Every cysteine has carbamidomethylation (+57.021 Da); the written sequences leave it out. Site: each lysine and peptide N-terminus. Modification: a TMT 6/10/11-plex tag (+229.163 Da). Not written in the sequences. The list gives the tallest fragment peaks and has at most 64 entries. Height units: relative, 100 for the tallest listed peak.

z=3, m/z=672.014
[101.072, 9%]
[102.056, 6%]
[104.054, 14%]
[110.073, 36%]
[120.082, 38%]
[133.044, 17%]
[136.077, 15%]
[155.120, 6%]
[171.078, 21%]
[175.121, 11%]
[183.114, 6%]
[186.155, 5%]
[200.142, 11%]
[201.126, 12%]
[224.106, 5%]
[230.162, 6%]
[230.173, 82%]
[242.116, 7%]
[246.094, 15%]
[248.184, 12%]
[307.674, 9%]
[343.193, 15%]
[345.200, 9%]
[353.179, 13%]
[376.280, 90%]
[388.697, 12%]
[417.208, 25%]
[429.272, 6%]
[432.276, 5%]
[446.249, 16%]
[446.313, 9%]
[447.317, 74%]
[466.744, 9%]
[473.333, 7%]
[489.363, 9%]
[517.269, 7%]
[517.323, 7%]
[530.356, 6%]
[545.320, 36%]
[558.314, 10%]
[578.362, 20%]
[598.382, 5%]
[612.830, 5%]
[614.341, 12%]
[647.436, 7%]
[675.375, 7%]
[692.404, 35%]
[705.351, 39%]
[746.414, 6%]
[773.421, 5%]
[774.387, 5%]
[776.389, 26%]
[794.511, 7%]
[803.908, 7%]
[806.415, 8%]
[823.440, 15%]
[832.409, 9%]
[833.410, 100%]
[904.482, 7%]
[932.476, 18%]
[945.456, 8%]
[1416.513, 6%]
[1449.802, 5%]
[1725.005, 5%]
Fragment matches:
104.05 Imm-M
133.04 Imm-C(cam)
183.11 internal-TV-H2O
201.13 internal-TV
230.17 intact tag
246.09 internal-MN
345.20 b1
376.28 y1
446.25 b2
447.32 y2
517.32 a3
545.32 b3
578.36 y3
675.38 y4-NH3
692.40 y4
705.35 b4
776.39 b5
806.42 y5-NH3
823.44 y5
833.41 b6
904.48 a7
932.48 b7
Sequence: DTVCAGVTSAMNMAK, 0.90
Modified residues: only the fixed ones
Elemental formula: C77[13C]8H146N20[15N]2O27S3
Explained intensity: 61%
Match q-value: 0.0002
Protein match: Perilipin-4 (Plin4, O88492)
Position in protein: 1045-1059
Order not shown by the fragments: T8-A10

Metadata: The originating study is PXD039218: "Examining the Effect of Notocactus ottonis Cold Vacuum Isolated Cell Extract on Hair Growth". Sample conditions: organism: Mus musculus; material: skin; treatment: vehicle (propylene glycol, ethanol, water); time: 1 week; fraction: 4. The digest was prepared with trypsin. These are HCD spectra acquired on Q Exactive.